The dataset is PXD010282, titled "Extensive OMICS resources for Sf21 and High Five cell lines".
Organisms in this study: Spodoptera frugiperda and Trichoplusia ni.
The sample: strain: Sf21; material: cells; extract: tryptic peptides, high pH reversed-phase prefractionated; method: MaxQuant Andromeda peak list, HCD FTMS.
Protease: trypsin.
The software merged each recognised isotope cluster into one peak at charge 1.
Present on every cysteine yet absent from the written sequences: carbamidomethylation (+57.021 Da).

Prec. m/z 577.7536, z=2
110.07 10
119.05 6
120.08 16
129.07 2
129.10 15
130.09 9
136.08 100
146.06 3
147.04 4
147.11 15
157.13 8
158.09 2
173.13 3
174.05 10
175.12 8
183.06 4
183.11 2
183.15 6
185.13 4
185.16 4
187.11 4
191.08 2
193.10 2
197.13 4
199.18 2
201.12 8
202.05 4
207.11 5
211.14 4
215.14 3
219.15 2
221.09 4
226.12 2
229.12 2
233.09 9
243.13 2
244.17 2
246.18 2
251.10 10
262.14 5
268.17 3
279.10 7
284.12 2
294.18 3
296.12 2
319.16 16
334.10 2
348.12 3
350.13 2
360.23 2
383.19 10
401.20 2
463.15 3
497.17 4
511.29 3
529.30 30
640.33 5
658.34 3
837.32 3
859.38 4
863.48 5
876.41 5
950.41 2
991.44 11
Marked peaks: 147.11 y1+, 262.14 y2+, 319.16 y3+, 529.30 y5+, 658.34 y6+, 876.41 y7+, 991.44 y8+, 279.10 b2+, 497.17 b3+, 129.10 y1-H2O+, 130.09 y1-NH3+, 511.29 y5-H2O+, 640.33 y6-H2O+, 859.38 y7-NH3+, 251.10 a2+, 183.15 int(PL-CO), 211.14 int(PL), 268.17 int(PLG), 334.10 int(DW[Dioxidation]), 348.12 int(W[Dioxidation]E), 383.19 int(PLGD), 463.15 int(DW[Dioxidation]E), 136.08 imm(Y)
Candidates:
- YDW[Dioxidation]EPLGDK	90%
Modified residues: dioxidation on W3; Formula: C52H71N11O19; Mass error: -0.1 ppm; Explained intensity: 62%; Bond coverage: 7 of 8